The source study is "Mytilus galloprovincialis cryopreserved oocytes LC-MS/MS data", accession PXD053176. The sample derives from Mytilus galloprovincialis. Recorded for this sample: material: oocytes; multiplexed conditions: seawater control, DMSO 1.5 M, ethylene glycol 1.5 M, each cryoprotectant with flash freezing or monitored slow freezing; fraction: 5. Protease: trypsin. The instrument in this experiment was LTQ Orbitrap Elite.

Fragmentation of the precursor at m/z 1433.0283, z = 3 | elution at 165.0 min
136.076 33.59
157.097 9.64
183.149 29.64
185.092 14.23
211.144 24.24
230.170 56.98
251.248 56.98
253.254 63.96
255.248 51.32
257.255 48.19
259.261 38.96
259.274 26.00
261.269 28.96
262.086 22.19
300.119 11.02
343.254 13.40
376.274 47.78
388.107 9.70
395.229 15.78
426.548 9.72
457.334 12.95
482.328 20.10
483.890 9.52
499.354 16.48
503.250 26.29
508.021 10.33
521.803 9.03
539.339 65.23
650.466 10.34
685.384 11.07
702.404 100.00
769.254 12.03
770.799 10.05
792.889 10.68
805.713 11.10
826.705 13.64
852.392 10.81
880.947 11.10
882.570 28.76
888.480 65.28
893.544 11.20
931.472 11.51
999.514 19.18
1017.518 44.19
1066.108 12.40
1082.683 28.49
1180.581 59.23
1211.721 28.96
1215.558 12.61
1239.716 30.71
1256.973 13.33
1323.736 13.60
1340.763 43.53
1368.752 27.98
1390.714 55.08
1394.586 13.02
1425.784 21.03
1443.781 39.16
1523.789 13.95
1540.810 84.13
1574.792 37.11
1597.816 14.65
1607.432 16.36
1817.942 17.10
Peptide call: [TMT6plex]-IRPSQVTVEEGN[Deamidated]GYTLTC[Carbamidomethyl]EADGDPSPLYEWYYK[TMT6plex]
Probability: 0.98
Modifications: a TMT 6/10/11-plex tag on the N-terminus, deamidation on N12, carbamidomethylation on C18 and a TMT 6/10/11-plex tag on K33 | Monoisotopic mass: 4296.0615 Da | Bond coverage: 17 of 32 | Protein's organism: Mytilus galloprovincialis | Measured neutral mass: 4296.063 Da | Stretches of unproven order: P3-E9, L16-D23, P24-S25, P26-L27
Peak assignments:
136.076	Imm-Y
157.097	int PS-CO
183.149	int PL-CO
185.092	int PS
211.144	int PL
230.170	intact tag
262.086	int TC[Carbamidomethyl]
300.119	int DPS
343.254	b1
376.274	y1
395.229	int PSPL
482.328	b2-NH3
499.354	b2
503.250	int PLYE
539.339	y2
702.404	y3
852.392	int PLYEWY
880.947	b14²⁺
888.480	y4
893.544	b6-NH3
931.472	b15²⁺
999.514	y5-H2O
1017.518	y5
1180.581	y6
1211.721	a9
1239.716	b9
1340.763	a10
1368.752	b10
1390.714	y8
1425.784	b11
1523.789	b12-NH3
1540.810	b12
1574.792	y10
1597.816	b13